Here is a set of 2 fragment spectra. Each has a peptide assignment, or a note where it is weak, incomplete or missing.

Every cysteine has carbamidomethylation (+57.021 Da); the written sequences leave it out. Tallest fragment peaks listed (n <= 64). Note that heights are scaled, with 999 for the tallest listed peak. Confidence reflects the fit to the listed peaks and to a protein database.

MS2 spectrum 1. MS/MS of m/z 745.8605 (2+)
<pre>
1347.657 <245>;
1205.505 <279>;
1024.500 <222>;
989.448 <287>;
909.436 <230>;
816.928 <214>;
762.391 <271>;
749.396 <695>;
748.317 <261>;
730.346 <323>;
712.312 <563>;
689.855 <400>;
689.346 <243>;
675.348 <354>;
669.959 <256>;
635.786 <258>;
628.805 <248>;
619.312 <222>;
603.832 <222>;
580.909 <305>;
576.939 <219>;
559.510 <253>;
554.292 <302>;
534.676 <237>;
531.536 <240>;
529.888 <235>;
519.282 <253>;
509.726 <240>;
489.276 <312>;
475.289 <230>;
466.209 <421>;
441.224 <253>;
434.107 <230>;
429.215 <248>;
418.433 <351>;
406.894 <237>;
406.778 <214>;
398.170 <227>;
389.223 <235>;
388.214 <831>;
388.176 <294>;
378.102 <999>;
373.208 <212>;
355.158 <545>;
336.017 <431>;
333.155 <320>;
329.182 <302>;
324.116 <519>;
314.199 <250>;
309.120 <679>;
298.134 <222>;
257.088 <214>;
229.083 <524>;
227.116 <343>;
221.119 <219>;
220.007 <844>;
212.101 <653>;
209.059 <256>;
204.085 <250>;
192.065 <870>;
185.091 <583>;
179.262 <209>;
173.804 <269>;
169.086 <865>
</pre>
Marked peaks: 388.214 [y4]; 489.276 [y5 +T]; 675.348 [y6 +W]; 762.391 [y7 +S]; 909.436 [y8 +F]; 212.101 [b2 +NP]; 398.170 [b4 +EG]; 324.116 [b3-NH3]
Plausible peptides:
1. NPEGALFSWTPSGK [fairly confident, 90%]
Observed mass: 1489.706 Da

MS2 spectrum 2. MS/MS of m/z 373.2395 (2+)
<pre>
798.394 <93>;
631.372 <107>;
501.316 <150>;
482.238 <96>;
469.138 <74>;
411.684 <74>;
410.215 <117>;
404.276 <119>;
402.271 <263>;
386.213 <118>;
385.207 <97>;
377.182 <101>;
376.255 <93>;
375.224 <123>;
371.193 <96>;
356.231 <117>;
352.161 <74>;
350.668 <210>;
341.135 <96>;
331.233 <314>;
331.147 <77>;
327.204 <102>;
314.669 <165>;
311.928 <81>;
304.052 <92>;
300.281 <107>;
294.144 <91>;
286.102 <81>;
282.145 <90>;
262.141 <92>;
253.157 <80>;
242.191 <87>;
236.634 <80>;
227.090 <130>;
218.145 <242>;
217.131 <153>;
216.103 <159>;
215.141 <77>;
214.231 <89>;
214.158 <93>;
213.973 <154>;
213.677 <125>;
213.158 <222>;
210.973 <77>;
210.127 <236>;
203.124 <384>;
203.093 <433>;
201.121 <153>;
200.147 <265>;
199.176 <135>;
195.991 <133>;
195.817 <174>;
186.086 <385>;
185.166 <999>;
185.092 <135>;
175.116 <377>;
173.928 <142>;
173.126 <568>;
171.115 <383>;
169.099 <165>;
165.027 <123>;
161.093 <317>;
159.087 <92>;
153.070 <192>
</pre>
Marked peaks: no assignments
Plausible peptides: none found
Observed mass: 744.464 Da

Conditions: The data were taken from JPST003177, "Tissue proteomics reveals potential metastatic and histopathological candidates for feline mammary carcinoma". Sample conditions: organism: Felis catus; health: feline mammary carcinoma. Digestion protease: trypsin.